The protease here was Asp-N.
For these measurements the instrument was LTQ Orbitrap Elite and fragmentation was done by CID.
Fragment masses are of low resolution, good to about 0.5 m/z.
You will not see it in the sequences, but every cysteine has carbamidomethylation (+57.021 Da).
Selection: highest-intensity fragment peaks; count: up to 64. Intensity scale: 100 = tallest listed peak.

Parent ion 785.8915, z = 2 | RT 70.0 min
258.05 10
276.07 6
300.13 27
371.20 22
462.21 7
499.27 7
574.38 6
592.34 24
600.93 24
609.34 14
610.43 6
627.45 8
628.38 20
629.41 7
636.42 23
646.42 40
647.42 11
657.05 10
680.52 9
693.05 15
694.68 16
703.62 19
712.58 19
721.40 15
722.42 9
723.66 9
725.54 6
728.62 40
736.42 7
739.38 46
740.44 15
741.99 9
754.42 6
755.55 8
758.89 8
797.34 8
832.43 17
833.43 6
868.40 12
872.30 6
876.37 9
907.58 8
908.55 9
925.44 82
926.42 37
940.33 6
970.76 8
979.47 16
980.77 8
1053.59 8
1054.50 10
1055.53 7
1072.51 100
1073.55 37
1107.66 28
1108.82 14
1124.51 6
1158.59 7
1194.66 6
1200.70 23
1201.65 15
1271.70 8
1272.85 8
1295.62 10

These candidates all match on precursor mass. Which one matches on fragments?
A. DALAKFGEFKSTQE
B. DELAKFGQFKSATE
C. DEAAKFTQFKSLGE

DALAKFGEFKSTQE, labeled A.

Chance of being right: 0.99
Interpreted peaks: {"258.05": "y2-H2O+", "276.07": "y2+", "300.13": "b3+", "371.20": "b4+", "499.27": "b5+", "574.38": "y5-H2O+", "592.34": "y5+", "600.93": "y10++", "627.45": "y11-H2O++", "628.38": "b6-H2O+", "636.42": "y11++", "646.42": "b6+", "647.42": "b6+ iso1", "693.05": "y12++", "712.58": "b13++", "721.40": "y6-H2O+", "722.42": "y6-H2O+ iso1", "728.62": "y13++", "739.38": "y6+", "740.44": "y6+ iso1", "832.43": "b8+", "833.43": "b8+ iso1", "868.40": "y7+", "925.44": "y8+", "926.42": "y8+ iso1", "979.47": "b9+", "1054.50": "y9-H2O+", "1072.51": "y9+", "1073.55": "y9+ iso1", "1107.66": "b10+", "1108.82": "b10+ iso1", "1194.66": "b11+", "1200.70": "y10+", "1201.65": "y10+ iso1", "1271.70": "y11+", "1272.85": "y11+ iso1", "1295.62": "b12+"}